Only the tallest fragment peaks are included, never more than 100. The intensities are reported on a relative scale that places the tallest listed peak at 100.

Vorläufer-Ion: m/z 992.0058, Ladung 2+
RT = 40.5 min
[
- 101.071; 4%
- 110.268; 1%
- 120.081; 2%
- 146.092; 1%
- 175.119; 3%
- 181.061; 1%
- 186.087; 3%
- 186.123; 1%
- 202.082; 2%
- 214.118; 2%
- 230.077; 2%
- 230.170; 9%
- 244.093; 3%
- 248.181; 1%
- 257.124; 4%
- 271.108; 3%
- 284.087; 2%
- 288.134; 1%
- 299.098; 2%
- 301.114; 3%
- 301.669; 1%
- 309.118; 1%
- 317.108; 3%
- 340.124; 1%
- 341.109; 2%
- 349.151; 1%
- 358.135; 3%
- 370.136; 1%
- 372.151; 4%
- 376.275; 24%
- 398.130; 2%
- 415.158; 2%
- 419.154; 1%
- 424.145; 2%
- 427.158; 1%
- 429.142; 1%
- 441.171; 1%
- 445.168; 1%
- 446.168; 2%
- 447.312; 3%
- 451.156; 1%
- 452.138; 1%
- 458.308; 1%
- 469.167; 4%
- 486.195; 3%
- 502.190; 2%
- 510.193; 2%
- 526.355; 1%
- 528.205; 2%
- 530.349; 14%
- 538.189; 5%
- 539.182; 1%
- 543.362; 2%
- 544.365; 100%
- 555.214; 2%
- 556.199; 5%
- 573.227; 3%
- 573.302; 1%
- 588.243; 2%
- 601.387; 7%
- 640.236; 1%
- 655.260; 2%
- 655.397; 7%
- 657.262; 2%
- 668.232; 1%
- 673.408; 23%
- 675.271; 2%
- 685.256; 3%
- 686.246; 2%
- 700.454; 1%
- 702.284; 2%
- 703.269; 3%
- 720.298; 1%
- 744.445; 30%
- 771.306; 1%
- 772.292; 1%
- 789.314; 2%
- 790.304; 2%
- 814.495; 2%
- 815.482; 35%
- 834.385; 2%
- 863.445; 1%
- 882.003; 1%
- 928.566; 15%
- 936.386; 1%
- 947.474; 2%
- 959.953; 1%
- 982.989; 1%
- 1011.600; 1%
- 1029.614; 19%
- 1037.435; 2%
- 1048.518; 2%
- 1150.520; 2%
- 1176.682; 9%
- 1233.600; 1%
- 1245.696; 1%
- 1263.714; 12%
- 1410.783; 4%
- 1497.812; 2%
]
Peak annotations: y1 +K[TMT6plex] = 376.275; y2 +A = 447.312; y3 +P = 544.365; y4 +E = 673.408; y5 +A = 744.445; y6 +A = 815.482; y7 +L = 928.566; y8 +T = 1029.614; y9 +F = 1176.682; y10 +S = 1263.714; y11 +F = 1410.783; y12 +S = 1497.812; b3 +AGQ = 257.124; b4 +D = 372.151; b5 +N = 486.195; b6 +S = 573.227; b7 +F = 720.298; y3-H2O = 526.355; y4-H2O = 655.397; y8-H2O = 1011.600; y10-H2O = 1245.696; y16-H2O++ = 947.474; b5-NH3 = 469.167; b6-H2O = 555.214; b6-NH3 = 556.199; b7-H2O = 702.284; b7-NH3 = 703.269; b8-H2O = 789.314; b8-NH3 = 790.304; b9-H2O = 936.386; b10-H2O = 1037.435; b11-H2O = 1150.520; a2 = 101.071; int(GQ) = 186.087; int(NS) = 202.082; int(DN) = 230.077; int(QD) = 244.093; int(DNS-H2O) = 299.098; int(GQD) = 301.114; int(DNS) = 317.108; int(NSF) = 349.151; int(QDN) = 358.135; int(GQDN) = 415.158; int(QDNS) = 445.168; Imm-F = 120.081; tag ion = 230.170
Interpretation: AGQDNSFSFTLAAEPAK[TMT6plex] [confident]
Calculated monoisotopic mass: 1981.9948 Da; Mass error: +1.1 ppm; Share of listed intensity explained: 78%; Neutral mass: 1981.997 Da; Order not shown by the fragments: A1-Q3

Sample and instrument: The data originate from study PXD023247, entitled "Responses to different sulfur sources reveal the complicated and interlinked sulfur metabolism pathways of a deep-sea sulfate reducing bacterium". The sample derives from Oceanidesulfovibrio marinus. Sample conditions: run type: fraction series; strain: CS1; material: cells. Peptides were produced with trypsin as the protease. Setup: Q Exactive Plus, HCD.